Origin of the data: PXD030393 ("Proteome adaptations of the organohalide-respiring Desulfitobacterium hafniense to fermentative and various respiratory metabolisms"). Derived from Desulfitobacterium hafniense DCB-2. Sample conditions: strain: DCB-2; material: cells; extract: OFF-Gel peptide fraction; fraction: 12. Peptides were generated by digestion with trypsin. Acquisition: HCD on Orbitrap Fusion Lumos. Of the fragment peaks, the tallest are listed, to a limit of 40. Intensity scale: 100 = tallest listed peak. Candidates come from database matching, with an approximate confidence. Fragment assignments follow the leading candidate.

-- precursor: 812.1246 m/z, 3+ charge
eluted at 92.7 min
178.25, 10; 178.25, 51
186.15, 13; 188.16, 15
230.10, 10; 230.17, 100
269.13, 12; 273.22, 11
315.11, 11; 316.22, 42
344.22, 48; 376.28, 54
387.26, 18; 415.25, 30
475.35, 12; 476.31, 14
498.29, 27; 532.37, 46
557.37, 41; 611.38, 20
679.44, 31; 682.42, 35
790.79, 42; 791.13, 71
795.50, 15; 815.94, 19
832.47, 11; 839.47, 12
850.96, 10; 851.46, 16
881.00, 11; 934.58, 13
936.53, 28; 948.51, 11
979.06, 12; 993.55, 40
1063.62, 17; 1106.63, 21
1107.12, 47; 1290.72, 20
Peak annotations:
230.17: whole tag
315.11: internal GPC(+57.02)
316.22: a1
344.22: b1
376.28: y1
387.26: a2
415.25: b2
475.35: y2
498.29: b3-CH4SO
532.37: y3
611.38: b4-CH4SO
679.44: y4
682.42: b5-CH4SO
790.79: parent-CH4SO 3+
791.13: parent-CH4SO 3+ isotope
795.50: b6-CH4SO
839.47: y5
936.53: y6
993.55: y7
1106.63: y8
1290.72: y10
Likeliest peptide: (+229.16)-NAM(+15.99)IALREPSLGPC(+57.02)FGVK(+229.16), probability 0.99
Mods: a TMT 6/10/11-plex tag on the N-terminus, oxidation on M3, carbamidomethylation on C14 and a TMT 6/10/11-plex tag on K18
Calculated mass: 2433.3278 Da
Precursor error: +9.9 ppm
Backbone bonds with an ion: 11 of 17
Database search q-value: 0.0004
Protein: Formate--tetrahydrofolate ligase 1 (fhs1, Q251P8)
Species: Desulfitobacterium hafniense
Observed mass: 2433.352 Da
Residues the ladder does not order: M3-E8, P9-S10